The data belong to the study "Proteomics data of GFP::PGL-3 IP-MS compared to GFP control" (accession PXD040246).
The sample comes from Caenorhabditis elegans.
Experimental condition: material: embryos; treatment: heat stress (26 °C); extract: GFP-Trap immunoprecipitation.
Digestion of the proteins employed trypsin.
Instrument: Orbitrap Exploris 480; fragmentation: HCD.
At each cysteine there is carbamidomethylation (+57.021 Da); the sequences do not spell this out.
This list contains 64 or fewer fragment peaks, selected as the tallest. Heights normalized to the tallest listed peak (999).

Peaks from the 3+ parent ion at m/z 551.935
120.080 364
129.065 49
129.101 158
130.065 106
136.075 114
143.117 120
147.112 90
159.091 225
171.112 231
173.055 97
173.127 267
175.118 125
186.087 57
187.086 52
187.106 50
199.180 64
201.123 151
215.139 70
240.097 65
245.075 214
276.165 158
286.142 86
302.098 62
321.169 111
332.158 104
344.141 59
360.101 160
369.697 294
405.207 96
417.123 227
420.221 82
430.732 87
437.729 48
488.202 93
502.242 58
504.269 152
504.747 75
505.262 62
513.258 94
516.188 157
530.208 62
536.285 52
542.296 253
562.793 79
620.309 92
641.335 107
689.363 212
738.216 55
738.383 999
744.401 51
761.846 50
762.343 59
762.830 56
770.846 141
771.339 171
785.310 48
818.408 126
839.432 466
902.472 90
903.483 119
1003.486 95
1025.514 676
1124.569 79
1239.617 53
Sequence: IGDEDVWTPHVETR
Posterior probability: 0.99
Formula: C72H108N20O25
Theoretical neutral mass: 1652.7794 Da
Backbone bonds with an ion: 13 of 13
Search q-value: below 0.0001
Protein: BCAS3 WD40 domain-containing protein (CELE_F56C9.10, A0A486WY26)
Residues: 816-829
Taxon: Caenorhabditis elegans
Measured neutral mass: 1652.783 Da
Peak labels:
a2 143.12
imm(W) 159.09
b2 171.11
internal GD 173.06
y1 175.12
internal DE 245.08
y2 276.17
b3 286.14
internal GDE 302.10
y5^2 321.17
internal EDV 344.14
internal DED 360.10
y6^2 369.70
y3 405.21
internal GDED 417.12
y7^2 420.22
y4 504.27
y8-NH3^2 504.75
y8^2 513.26
b5 530.21
y9^2 562.79
y10^2 620.31
y5 641.34
y6 738.38
y13-H2O^2 761.85
y13-NH3^2 762.34
y13^2 770.85
y7 839.43
y8 1025.51
y9 1124.57
y10 1239.62